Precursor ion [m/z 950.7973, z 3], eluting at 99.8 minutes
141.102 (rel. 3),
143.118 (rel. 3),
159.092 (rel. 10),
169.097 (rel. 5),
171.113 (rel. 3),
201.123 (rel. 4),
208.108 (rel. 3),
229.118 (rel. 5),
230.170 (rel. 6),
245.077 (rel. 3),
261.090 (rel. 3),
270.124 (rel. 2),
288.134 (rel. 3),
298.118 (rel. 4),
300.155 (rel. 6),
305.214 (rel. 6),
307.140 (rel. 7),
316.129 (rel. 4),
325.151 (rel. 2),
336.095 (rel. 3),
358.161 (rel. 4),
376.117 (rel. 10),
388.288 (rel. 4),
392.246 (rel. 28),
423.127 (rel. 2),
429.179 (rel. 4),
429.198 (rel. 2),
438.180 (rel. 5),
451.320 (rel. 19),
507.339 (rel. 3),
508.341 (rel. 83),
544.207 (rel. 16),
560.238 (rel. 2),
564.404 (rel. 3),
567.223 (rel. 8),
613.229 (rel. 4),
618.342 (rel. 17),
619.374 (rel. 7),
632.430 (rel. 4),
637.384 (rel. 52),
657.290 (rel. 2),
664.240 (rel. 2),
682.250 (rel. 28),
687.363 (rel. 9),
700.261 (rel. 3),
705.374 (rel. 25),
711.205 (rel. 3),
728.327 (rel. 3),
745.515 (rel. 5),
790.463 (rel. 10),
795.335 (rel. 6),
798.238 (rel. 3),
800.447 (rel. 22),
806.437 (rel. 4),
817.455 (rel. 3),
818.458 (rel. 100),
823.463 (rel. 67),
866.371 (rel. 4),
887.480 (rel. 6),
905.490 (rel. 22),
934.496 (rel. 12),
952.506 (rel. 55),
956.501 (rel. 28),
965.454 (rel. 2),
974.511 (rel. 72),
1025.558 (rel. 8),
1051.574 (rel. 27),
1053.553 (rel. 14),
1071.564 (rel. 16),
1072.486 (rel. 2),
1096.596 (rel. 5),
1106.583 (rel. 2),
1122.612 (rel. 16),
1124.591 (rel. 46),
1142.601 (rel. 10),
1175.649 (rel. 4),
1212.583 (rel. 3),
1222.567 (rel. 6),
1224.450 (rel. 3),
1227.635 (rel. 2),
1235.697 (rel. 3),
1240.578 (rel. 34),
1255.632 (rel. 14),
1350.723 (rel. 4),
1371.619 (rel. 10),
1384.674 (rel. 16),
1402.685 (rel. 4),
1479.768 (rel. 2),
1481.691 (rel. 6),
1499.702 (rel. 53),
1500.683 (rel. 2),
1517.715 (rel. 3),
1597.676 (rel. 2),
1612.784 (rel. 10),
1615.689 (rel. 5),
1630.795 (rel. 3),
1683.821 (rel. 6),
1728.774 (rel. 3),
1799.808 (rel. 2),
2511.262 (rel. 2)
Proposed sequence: [+304.2071]-SPESLSS[+79.9663]PAMEDLAVEWEGK[+304.2071] [near certain]
Modified residues: a TMTpro tag on the N-terminus, phosphorylation on S7 and a TMTpro tag on K20
Elemental formula: C109[13C]14H195N24[15N]4O44PS
Monoisotopic mass: 2849.3691 Da
Bonds covered: 17 of 19
Identified fragments:
mz,ion
141.102,internal PA-CO
143.118,internal AV-CO
159.092,imm(W)
169.097,internal PA
171.113,internal AV
201.123,internal SL
229.118,internal DL
245.077,internal ED
261.090,internal ME
288.134,internal EW-CO
298.118,internal EW-H2O
300.155,internal DLA
305.214,cleaved tag
316.129,internal EW
336.095,internal S[+79.9663]PA
358.161,internal EDL
376.117,internal MED
392.246,b1+
423.127,internal SS[+79.9663]PA
429.179,internal PAME
429.198,internal EDLA
451.320,y1+
508.341,y2+
544.207,internal PAMED
618.342,b3+
619.374,y3-H2O+
637.384,y3+
657.290,internal PAMEDL
687.363,b4-H2O+
705.374,b4+
790.463,a5+
800.447,b5-H2O+
806.437,y4-NH3+
818.458,b5+
823.463,y4+
887.480,b6-H2O+
905.490,b6+
934.496,y5-H2O+
952.506,y5+
974.511,b7-H3PO4+
1051.574,y6+
1071.564,b8-H3PO4+
1072.486,b7+
1122.612,y7+
1142.601,b9-H3PO4+
1212.583,a9+
1222.567,b9-H2O+
1235.697,y8+
1240.578,b9+
1350.723,y9+
1371.619,b10+
1402.685,b11-H3PO4+
1479.768,y10+
1517.715,b12-H3PO4+
1597.676,b12-H2O+
1615.689,b12+
1630.795,b13-H3PO4+
1728.774,b13+
1799.808,b14+

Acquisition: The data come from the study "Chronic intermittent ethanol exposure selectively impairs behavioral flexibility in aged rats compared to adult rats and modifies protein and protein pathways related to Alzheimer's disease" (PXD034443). Sampled organism(s): Rattus norvegicus. Recorded for this sample: material: hippocampus; time: young adult (8 weeks old at start); tmt mix: ethanol gavage and water gavage rats; fraction: 12. The enzyme used for digestion was trypsin. Instrument for these spectra: Q Exactive HF.